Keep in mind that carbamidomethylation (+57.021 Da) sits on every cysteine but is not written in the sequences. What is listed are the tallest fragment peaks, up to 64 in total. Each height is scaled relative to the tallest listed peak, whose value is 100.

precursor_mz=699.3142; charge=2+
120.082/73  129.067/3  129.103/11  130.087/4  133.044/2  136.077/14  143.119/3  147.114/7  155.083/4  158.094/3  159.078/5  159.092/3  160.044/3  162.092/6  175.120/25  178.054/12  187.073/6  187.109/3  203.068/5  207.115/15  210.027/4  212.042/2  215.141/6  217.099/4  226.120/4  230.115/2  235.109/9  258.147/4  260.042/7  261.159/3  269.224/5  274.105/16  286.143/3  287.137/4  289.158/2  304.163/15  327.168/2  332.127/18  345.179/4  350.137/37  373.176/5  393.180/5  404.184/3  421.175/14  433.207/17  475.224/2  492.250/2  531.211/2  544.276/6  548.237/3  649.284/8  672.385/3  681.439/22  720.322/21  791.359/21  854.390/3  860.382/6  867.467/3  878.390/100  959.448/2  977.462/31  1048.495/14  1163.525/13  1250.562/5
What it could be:
1. FSDAVSAATDEER, 99%
Mods: none | Elemental formula: C57H88N16O25 | Taxon: Homo sapiens | Order not shown by the fragments: none
Fragment assignments: 175.120 [y1], 304.163 [y2], 433.207 [y3], 548.237 [y4], 649.284 [y5], 720.322 [y6], 791.359 [y7], 878.390 [y8], 977.462 [y9], 1048.495 [y10], 1163.525 [y11], 1250.562 [y12], 235.109 [b2], 350.137 [b3], 421.175 [b4], 158.094 [y1-NH3], 287.137 [y2-NH3], 531.211 [y4-NH3], 860.382 [y8-H2O], 959.448 [y9-H2O], 217.099 [b2-H2O], 332.127 [b3-H2O], 207.115 [a2], 393.180 [a4], 159.078 [SA internal], 187.073 [DA internal], 187.109 [VS internal], 203.068 [SD internal], 230.115 [SAA internal], 258.147 [AVS internal], 274.105 [SDA internal], 286.143 [DAV internal], 373.176 [SDAV internal], 120.082 [imm(F)]

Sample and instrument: Source organism: Homo sapiens. Proximity-labelling proteomics to find proteins interacting with the Kv1.3 potassium channel in Jurkat T cells. TurboID was fused to the N or C terminus of Kv1.3, or to a C-terminal fusion lacking the PDZ-binding motif, and stably expressed. Biotinylated proteins (streptavidin pull-down) and whole-cell proteomes were compared with untransduced control cells (n=3 per group). Experimental condition: strain: Jurkat clone E6-1; material: cells; medium: RPMI-1640 with 10% FBS. Proteins were subjected to digestion with trypsin. Instrument = Q Exactive. The software merged each recognised isotope cluster into one peak at charge 1.